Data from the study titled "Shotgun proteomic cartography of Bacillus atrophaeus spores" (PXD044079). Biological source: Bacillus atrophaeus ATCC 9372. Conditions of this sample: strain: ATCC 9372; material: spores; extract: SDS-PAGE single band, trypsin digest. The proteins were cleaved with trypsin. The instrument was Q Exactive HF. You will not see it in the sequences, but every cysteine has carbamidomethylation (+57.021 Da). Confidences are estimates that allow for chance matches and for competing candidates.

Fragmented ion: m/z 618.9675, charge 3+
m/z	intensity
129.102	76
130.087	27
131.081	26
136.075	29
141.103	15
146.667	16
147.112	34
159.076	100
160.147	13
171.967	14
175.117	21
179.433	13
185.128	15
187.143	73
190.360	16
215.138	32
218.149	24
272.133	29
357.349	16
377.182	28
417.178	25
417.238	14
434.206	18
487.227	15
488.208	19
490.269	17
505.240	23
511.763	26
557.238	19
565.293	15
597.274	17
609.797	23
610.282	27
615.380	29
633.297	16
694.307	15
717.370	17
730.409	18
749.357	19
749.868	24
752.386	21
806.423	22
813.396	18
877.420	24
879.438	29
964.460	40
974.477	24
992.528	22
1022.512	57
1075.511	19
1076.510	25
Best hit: TGAGAFM(ox)KTDEDAVNLAK
P(correct): 0.99
Theoretical neutral mass: 1853.8829 Da | Mass error: -1.2 ppm | Matched intensity: 42% | Bonds covered: 11 of 17 | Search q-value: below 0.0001 | Protein match: Pyrimidine-nucleoside phosphorylase (BATR1942_17740, A0ABM5M2R0) | Residues: 202-219 | Taxon: Bacillus atrophaeus | Precursor neutral mass: 1853.881 Da | Order taken from the database: G4-A5, M7-K8, D10-E11, A13-L16
Labelled peaks:
* 147.11 = y1
* 218.15 = y2
* 615.38 = y6
* 730.41 = y7
* 974.48 = y9
* 1075.51 = y10
* 749.36 = y13^2
* 813.40 = y15^2
* 877.42 = y17^2
* 159.08 = b2
* 505.24 = b6
* 129.10 = y1-H2O
* 130.09 = y1-NH3
* 717.37 = y13-CH4SO^2
* 487.23 = b6-H2O
* 131.08 = a2
* 377.18 = internal-M(ox)KT
* 1076.51 = y10 M+1